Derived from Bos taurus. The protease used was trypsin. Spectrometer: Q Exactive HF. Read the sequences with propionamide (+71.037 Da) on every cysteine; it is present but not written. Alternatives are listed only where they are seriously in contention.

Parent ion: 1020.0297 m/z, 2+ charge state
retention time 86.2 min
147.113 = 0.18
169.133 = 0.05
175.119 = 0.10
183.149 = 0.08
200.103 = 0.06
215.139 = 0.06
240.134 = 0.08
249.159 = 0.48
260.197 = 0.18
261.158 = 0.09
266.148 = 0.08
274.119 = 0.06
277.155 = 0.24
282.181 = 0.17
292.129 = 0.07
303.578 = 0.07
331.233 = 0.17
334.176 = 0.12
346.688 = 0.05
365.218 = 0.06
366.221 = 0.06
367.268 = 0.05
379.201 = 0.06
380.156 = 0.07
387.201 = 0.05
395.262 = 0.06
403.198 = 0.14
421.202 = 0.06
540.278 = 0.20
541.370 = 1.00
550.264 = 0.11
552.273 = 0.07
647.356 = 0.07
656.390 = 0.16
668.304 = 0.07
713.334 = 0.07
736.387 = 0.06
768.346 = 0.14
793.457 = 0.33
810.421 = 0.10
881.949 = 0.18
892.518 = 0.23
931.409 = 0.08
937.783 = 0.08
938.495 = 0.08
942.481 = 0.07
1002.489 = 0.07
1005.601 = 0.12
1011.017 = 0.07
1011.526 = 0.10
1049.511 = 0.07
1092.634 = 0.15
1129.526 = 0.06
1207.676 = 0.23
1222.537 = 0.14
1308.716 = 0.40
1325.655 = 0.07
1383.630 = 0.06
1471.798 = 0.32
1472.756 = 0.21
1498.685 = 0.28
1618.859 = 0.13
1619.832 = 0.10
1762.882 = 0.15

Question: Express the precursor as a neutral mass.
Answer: 2038.045 Da, calculated as (m/z − 1.00728) × 2.

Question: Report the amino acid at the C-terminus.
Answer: Lysine [K].

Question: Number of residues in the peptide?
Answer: It has 18 residues.

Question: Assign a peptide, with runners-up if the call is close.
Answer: YLGSFYTDSLVHDPLALK, probability 99%

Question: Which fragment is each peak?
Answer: 147.113 [y1], 260.197 [y2], 331.233 [y3], 541.370 [y5], 656.390 [y6], 793.457 [y7], 892.518 [y8], 1005.601 [y9], 1092.634 [y10], 1207.676 [y11], 1308.716 [y12], 1471.798 [y13], 736.387 [y13++], 1618.859 [y14], 1762.882 [y16], 881.949 [y16++], 938.495 [y17++], 277.155 [b2], 334.176 [b3], 421.202 [b4], 1498.685 [b13], 403.198 [b4-H2O], 550.264 [b5-H2O], 713.334 [b6-H2O], 1129.526 [b10-H2O], 249.159 [a2], 1011.017 [precursor-H2O++], 1011.526 [precursor-NH3++], 274.119 [GSF-H2O internal], 282.181 [PLA internal], 292.129 [GSF internal], 395.262 [PLAL internal]

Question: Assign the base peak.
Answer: m/z 541.370 represents y5, namely the last 5 residues (PLALK), charge 1+.